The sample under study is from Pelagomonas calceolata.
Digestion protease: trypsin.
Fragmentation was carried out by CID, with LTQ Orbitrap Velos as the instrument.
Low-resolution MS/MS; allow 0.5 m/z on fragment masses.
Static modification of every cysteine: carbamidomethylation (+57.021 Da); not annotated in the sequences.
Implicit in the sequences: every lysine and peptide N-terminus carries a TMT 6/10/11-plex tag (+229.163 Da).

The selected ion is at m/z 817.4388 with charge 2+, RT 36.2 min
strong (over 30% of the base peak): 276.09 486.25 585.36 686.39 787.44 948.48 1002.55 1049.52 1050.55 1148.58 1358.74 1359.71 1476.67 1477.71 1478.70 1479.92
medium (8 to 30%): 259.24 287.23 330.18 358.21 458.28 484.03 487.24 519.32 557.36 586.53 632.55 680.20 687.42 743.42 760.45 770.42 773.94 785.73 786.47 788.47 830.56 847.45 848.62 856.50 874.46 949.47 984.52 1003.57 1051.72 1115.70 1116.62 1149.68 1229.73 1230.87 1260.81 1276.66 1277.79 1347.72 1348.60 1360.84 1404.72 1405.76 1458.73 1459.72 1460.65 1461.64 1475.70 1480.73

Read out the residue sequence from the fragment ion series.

The neutral mass is 1632.863 Da for the 2+ precursor at m/z 817.4388.

Series: y; read from: C-terminus; start: water plus a proton (19.018):
y2 276.09: +257.07 = a mass that would fit A + W, or C(+57.02) + P, or E + Q, or R + T
y4 519.32: +243.23 = a mass that would fit D + Q, or E + N, or G + W, or R + S
y6 760.45: +241.13 = a mass that would fit L/I + Q
y7 847.45: +87.00 = S
y8 948.48: +101.03 = T
y9 1049.52: +101.04 = T
y10 1148.58: +99.06 = V
y11 1276.66: +128.08 = Q
y12 1347.72: +71.06 = A
Mass difference, last y ion to MH+: 286.15 = G with the terminal +229.16

Start at 1.007 (a proton) and follow the b series from the N-terminus:
b1 287.23: +286.22 = G with the terminal +229.16
b2 358.21: +70.98 = A
b3 486.25: +128.04 = Q
b4 585.36: +99.11 = V
b5 686.39: +101.03 = T
b6 787.44: +101.05 = T
b7 874.46: +87.02 = S
b8 1002.55: +128.09 = Q
b9 1115.70: +113.15 = L/I
b10 1229.73: +114.03 = N
b11 1358.74: +129.01 = E
Remainder from the last b ion to MH+ minus water: 257.12 = a mass that would fit A + W, or C(+57.02) + P, or E + Q, or R + T

So far the sequence reads GAQVTTSQLNE<gap 257.07>, with masses in place of the unread parts. L = Leu or Ile.

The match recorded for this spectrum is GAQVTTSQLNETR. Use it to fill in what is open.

- TR: calculated 257.149, observed 257.07
Whole peptide: calculated 1632.863 Da, measured 1632.863.

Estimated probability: 0.99
Fragment ions: [(259.24, "a1"), (276.09, "y2"), (287.23, "b1"), (330.18, "a2"), (358.21, "b2"), (458.28, "a3"), (486.25, "b3"), (487.24, "b3 iso1"), (519.32, "y4"), (557.36, "a4"), (585.36, "b4"), (586.53, "b4 iso1"), (686.39, "b5"), (687.42, "b5 iso1"), (760.45, "y6"), (770.42, "b6-NH3"), (787.44, "b6"), (788.47, "b6 iso1"), (847.45, "y7"), (848.62, "y7 iso1"), (856.50, "b7-H2O"), (874.46, "b7"), (948.48, "y8"), (949.47, "y8 iso1"), (984.52, "b8-H2O"), (1002.55, "b8"), (1003.57, "b8 iso1"), (1049.52, "y9"), (1050.55, "y9 iso1"), (1115.70, "b9"), (1116.62, "b9 iso1"), (1148.58, "y10"), (1149.68, "y10 iso1"), (1229.73, "b10"), (1276.66, "y11"), (1277.79, "y11 iso1"), (1347.72, "y12"), (1348.60, "y12 iso1"), (1358.74, "b11"), (1359.71, "b11 iso1")]